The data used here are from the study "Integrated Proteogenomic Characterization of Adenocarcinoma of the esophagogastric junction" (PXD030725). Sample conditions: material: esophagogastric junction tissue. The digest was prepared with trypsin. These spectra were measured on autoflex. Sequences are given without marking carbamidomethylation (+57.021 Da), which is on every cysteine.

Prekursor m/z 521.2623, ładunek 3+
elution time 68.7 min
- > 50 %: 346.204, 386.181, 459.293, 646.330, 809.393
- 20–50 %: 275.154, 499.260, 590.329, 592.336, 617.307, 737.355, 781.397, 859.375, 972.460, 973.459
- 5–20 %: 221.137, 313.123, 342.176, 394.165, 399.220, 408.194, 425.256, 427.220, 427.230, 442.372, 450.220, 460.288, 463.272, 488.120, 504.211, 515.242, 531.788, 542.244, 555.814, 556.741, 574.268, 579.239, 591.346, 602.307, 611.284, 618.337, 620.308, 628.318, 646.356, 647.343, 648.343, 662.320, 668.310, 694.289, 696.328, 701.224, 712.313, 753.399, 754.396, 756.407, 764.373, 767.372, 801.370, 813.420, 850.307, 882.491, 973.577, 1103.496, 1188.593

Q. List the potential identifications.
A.
* TFHIFYYMIAGAK: near certain

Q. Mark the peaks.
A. 346.204 = y4; 386.181 = b3; 408.194 = internal YMI; 450.220 = y8-NH3++; 459.293 = y5; 499.260 = b4; 590.329 = y6; 618.337 = a5; 628.318 = b5-H2O; 646.330 = b5; 753.399 = y7; 781.397 = p++; 809.393 = b6; 972.460 = b7; 973.459 = b7 isotope; 1103.496 = b8

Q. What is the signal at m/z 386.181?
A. m/z: 386.181 | Ion: b3 | Description: the first 3 residues (TFH), charge 1+

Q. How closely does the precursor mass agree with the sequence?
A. The calculated m/z is 521.2672, so the error is -9.5 ppm.

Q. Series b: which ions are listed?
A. b3, b4, b5, b6, b7 and b8.

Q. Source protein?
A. Myosin-11 (MYH11, P35749), residues 280 to 292.